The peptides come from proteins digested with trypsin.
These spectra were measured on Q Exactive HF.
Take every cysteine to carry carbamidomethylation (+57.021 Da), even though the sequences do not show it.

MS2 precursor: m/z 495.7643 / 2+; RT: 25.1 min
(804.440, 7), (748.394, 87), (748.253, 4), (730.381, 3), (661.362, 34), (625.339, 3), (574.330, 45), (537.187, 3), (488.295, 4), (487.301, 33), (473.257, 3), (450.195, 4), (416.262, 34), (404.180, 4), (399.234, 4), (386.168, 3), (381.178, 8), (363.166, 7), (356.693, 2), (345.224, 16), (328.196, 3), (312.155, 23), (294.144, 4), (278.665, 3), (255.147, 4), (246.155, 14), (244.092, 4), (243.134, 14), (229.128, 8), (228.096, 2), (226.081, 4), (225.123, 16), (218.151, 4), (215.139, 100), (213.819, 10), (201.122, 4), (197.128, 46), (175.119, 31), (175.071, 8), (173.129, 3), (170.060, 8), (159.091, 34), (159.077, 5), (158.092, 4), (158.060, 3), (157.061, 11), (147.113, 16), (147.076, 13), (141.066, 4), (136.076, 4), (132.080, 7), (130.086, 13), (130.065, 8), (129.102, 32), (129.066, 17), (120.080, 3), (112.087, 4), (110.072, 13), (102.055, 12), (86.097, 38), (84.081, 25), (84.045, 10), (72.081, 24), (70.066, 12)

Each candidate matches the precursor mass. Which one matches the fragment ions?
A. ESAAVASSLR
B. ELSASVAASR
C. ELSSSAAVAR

Answer: C
b and y ions matched in the spectrum: 1 for A, 4 for B and 9 for C.

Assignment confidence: 0.99
Peak identities: 72.081 Imm-V, 84.045 Imm-E-H2O, 86.097 Imm-L/I, 102.055 a1, 112.087 Imm-R-NH3, 141.066 internal SA-H2O, 147.076 internal SS-CO, 157.061 internal SS-H2O, 158.092 y1-NH3, 159.077 internal SA, 173.129 internal LS-CO, 175.071 internal SS, 175.119 y1, 201.122 internal LS, 215.139 a2, 225.123 b2-H2O, 229.128 y2-NH3, 243.134 b2, 246.155 y2, 278.665 y6-H2O^2, 312.155 b3-H2O, 328.196 y3-NH3, 345.224 y3, 399.234 y4-NH3, 416.262 y4, 487.301 y5, 574.330 y6, 661.362 y7, 730.381 y8-H2O, 748.394 y8